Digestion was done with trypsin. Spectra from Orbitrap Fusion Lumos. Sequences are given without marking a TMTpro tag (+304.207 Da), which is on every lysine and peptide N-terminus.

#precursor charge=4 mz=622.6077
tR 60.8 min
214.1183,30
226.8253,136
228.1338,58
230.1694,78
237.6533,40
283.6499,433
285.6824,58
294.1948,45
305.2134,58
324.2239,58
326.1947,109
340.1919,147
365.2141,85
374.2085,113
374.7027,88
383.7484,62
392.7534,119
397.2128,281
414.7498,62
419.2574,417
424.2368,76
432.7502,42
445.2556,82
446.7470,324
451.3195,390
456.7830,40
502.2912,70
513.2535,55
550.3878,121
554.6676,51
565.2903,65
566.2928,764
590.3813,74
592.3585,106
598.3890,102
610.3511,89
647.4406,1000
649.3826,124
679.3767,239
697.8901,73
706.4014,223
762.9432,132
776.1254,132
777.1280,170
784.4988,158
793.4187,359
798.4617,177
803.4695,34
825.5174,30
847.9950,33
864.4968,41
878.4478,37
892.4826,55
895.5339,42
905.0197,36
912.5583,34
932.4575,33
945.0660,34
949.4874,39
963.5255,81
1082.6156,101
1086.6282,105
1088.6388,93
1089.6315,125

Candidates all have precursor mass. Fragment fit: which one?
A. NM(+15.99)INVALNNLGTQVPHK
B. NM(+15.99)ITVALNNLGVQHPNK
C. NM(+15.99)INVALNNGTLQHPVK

The answer is NM(+15.99)INVALNNGTLQHPVK, option C. Matched b and y ions stand at 18 for A, 5 for B and 21 for C.

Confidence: 99%
Ions assigned: 214.1183 [internal NV], 228.1338 [internal IN], 305.2134 [whole tag], 324.2239 [y3++], 392.7534 [y4++], 419.2574 [b1+], 451.3195 [y1+], 456.7830 [y5++], 502.2912 [b2-CH4SO+], 550.3878 [y2+], 566.2928 [b2+], 592.3585 [y8++], 647.4406 [y3+], 649.3826 [y9++], 679.3767 [b3+], 697.8901 [y10-NH3++], 706.4014 [y10++], 762.9432 [y11++], 784.4988 [y4+], 793.4187 [b4+], 798.4617 [y12++], 847.9950 [y13++], 864.4968 [a5+], 892.4826 [b5+], 895.5339 [y5-NH3+], 905.0197 [y14++], 912.5583 [y5+], 963.5255 [b6+]